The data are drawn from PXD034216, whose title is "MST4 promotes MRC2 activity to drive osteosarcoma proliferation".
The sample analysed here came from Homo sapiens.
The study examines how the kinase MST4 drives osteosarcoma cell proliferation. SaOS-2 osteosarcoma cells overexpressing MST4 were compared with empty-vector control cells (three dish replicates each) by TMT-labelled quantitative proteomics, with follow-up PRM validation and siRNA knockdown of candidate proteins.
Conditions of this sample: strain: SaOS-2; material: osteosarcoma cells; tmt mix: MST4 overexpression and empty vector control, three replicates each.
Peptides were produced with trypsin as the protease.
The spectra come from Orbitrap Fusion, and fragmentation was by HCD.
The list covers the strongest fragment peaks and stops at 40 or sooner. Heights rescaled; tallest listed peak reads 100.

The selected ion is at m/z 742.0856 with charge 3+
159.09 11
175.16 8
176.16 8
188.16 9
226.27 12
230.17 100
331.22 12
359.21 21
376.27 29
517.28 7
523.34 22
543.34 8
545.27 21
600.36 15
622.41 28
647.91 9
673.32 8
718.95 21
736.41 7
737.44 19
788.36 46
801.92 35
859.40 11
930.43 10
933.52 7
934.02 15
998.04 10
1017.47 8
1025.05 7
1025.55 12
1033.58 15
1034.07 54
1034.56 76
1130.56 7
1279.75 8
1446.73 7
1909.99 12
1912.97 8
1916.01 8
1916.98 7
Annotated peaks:
mz,ion
376.27,y1 +K[+229.1629]
523.34,y2 +F
622.41,y3 +V
737.44,y4 +D
647.91,y7^2 +SLK[+229.1629]
718.95,y9^2 +AA
933.52,y13^2
359.21,b1 +[+229.1629]-E
545.27,b3 +GE
788.36,b5 +QD
859.40,b6 +A
930.43,b7 +A
1017.47,b8 +S
1130.56,b9 +L
801.92,b11^2 +K[+229.1629]D
331.22,a1
517.28,a3
736.41,precursor-17^3
230.17,intact tag
Likeliest peptide: [+229.1629]-EGEQDAASLK[+229.1629]DVFK[+229.1629] - 99%
Modifications: a TMT 6/10/11-plex tag on the N-terminus, a TMT 6/10/11-plex tag on K10 and a TMT 6/10/11-plex tag on K14; Chemical formula: C90[13C]12H165N20[15N]3O31; Precursor mass error: -0.3 ppm; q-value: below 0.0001; Source protein: Zinc finger CCCH domain-containing protein 4 (ZC3H4, Q9UPT8); Taxon: Homo sapiens; Observed mass: 2223.235 Da